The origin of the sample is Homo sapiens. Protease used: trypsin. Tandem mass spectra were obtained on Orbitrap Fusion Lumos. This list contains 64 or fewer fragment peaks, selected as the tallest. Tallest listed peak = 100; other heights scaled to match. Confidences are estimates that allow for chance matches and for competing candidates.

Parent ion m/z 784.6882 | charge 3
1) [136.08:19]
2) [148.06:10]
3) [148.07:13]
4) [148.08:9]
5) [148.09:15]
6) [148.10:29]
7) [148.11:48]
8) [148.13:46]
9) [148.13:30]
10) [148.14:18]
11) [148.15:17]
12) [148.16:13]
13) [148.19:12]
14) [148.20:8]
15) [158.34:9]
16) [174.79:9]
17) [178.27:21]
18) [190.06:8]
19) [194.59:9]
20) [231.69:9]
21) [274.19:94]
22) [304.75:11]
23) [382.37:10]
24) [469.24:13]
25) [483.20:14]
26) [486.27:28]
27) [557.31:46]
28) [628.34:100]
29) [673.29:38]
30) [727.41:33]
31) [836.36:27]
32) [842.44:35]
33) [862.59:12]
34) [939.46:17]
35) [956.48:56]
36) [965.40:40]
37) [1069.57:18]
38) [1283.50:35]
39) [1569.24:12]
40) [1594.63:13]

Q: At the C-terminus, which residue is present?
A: R (arginine).

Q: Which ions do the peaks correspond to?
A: y2 274.19, y4 486.27, y5 557.31, y6 628.34, y7 727.41, y8 842.44, y9 956.48, y10 1069.57, b6 673.29, b7 836.36, b8 965.40, b8^2 483.20, b11 1283.50, y4-NH3 469.24, y9-NH3 939.46, imm Y 136.08

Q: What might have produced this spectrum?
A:
  RDQSGEYEC[Carbamidomethyl]SALNDVAAPDVR (99%)

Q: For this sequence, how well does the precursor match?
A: m/z (calc) = 784.6889; error = -0.9 ppm.

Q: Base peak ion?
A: The ion y6 accounts for m/z 628.34: the last 6 residues (AAPDVR), charge 1+.

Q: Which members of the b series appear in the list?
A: b6, b7, b8 and b11.